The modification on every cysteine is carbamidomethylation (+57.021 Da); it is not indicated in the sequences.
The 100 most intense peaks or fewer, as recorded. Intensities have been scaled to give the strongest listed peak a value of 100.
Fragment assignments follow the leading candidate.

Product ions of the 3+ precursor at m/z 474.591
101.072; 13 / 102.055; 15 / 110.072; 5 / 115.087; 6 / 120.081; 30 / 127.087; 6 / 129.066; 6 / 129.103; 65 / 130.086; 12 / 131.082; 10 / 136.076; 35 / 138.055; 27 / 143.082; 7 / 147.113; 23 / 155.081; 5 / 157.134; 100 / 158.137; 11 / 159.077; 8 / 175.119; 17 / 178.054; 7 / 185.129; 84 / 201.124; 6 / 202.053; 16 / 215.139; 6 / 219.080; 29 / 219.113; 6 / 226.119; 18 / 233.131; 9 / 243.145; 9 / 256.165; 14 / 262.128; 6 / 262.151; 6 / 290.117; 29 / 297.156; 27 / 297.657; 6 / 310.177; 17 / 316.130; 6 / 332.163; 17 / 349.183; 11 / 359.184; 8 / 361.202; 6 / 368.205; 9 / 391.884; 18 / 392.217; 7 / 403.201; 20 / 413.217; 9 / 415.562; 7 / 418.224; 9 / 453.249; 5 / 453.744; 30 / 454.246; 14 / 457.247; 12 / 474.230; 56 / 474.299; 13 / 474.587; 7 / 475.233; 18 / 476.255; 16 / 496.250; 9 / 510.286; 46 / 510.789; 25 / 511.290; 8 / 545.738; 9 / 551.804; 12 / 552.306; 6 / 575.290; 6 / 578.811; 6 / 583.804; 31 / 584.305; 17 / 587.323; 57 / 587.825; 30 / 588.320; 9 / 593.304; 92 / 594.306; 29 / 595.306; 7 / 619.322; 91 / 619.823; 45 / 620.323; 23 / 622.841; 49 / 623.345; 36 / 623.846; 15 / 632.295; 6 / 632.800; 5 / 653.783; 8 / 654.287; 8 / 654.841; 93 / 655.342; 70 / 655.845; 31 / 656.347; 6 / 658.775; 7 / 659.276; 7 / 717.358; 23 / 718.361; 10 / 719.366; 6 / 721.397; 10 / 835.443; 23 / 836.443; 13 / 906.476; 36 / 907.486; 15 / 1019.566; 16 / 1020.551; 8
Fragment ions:
175.12	y(1)
262.15	y(2)
349.18	y(3)
496.25	y(4)
593.30	y(5)
297.16	y(5)(2+)
721.40	y(6)
361.20	y(6)(2+)
835.44	y(7)
418.22	y(7)(2+)
906.48	y(8)
453.74	y(8)(2+)
1019.57	y(9)
510.29	y(9)(2+)
583.80	y(10)(2+)
619.32	y(11)(2+)
413.22	y(11)(3+)
654.84	y(12)(2+)
185.13	b(2)
256.17	b(3)
403.20	b(4)
587.32	b(6)
575.29	y(5)-H2O
551.80	y(10)-CH4SO(2+)
622.84	y(12)-CH4SO(2+)
157.13	a(2)
474.59	parent(3+)
115.09	int AA-CO
143.08	int AA
219.08	int AM(ox)
243.15	int NK
290.12	int AAM(ox)
332.16	int AM(ox)I
120.08	Imm-F
158.14	a(2) isotope
297.66	y(5)(2+) isotope
454.25	y(8)(2+) isotope
510.79	y(9)(2+) isotope
511.29	y(9)(2+) 2nd isotope
552.31	y(10)-CH4SO(2+) isotope
584.31	y(10)(2+) isotope
594.31	y(5) isotope
595.31	y(5) 2nd isotope
619.82	y(11)(2+) isotope
620.32	y(11)(2+) 2nd isotope
623.35	y(12)-CH4SO(2+) isotope
623.85	y(12)-CH4SO(2+) 2nd isotope
655.34	y(12)(2+) isotope
655.85	y(12)(2+) 2nd isotope
656.35	y(12)(2+) 3rd isotope
836.44	y(7) isotope
907.49	y(8) isotope
Putative peptide: IAAM(ox)IANKPFSSR
Chance of being right: 99%
Lower-ranked matches: none found
Calculated mass: 1420.7497 Da; Bond coverage: 12 of 12; Organism: Pristionchus pacificus; Precursor neutral mass: 1420.751 Da

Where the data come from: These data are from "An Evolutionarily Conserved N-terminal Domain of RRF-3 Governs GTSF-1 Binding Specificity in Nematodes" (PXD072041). Organisms in this study: Caenorhabditis briggsae and Pristionchus pacificus. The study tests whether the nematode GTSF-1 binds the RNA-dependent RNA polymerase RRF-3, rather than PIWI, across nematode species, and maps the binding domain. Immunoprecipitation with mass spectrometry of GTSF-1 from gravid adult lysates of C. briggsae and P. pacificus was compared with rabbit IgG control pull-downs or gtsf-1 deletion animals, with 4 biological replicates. Conditions of this sample: material: whole animals (gravid adults); genotype: wild type; treatment: IgG control (rabbit IgG); time: adult; extract: immunoprecipitation. Digestion protease: trypsin. Data were collected with HCD fragmentation on Q Exactive Plus.